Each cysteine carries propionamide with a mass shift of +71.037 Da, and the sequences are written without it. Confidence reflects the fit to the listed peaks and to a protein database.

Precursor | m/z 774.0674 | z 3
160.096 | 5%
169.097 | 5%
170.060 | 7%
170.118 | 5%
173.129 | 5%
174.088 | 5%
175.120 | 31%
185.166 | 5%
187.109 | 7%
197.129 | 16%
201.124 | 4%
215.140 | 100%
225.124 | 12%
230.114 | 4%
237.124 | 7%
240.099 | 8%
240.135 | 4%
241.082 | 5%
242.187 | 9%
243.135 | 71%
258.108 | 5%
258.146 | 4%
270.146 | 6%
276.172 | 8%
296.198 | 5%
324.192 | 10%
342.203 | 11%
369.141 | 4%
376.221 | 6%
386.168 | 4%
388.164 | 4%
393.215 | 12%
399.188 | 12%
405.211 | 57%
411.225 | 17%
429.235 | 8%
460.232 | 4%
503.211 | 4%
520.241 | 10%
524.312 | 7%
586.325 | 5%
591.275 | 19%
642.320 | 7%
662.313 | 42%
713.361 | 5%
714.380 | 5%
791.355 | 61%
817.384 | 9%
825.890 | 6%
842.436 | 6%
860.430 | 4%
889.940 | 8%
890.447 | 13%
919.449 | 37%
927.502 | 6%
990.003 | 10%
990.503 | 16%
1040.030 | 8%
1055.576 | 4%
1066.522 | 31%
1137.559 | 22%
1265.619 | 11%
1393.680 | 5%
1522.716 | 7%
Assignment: ELVSLKQEQQAFKEAADTER
Confidence in the match: secure
Also possible: none in contention
Mods: none | Formula: C99H162N28O36 | Precursor error: +4.2 ppm | Intensity explained: 83% | Backbone bonds with an ion: 17 of 19 | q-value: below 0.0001 | Source protein: Cytoskeleton-associated protein 4 (CKAP4, Q07065) | Position in protein: 327-346 | Protein's organism: Homo sapiens | Stretches of unproven order: E1-L2, T18-E19
Fragment assignments: int(VS-H2O) 169.097; int(SL-CO) 173.129; y1 175.120; int(VS) 187.109; int(SL) 201.124; a2 215.140; b2-H2O 225.124; int(QE-CO) 230.114; int(QE-H2O) 240.099; int(KE-H2O) 240.135; int(LK) 242.187; b2 243.135; int(QE) 258.108; int(KE) 258.146; int(FK) 276.172; b3-H2O 324.192; b3 342.203; int(QEQ) 386.168; y3 405.211; b4-H2O 411.225; b4 429.235; y8++ 460.232; y4-NH3 503.211; y4 520.241; b5-H2O 524.312; y5 591.275; y6 662.313; y7 791.355; y14-NH3++ 817.384; y14++ 825.890; y15++ 889.940; y15++ isotope 890.447; y8 919.449; y17++ 990.003; y17++ isotope 990.503; b9 1055.576; y9 1066.522; y10 1137.559; y11 1265.619; y12 1393.680; y13 1522.716

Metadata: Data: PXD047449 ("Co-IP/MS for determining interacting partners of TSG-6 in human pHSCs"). Sample: Homo sapiens. Conditions of this sample: material: primary hepatic stellate cells; treatment: vehicle (PBS); time: 1 h; extract: anti-His tag co-immunoprecipitation. Protease used: trypsin. Fragmentation was carried out by HCD, with Orbitrap Fusion as the instrument.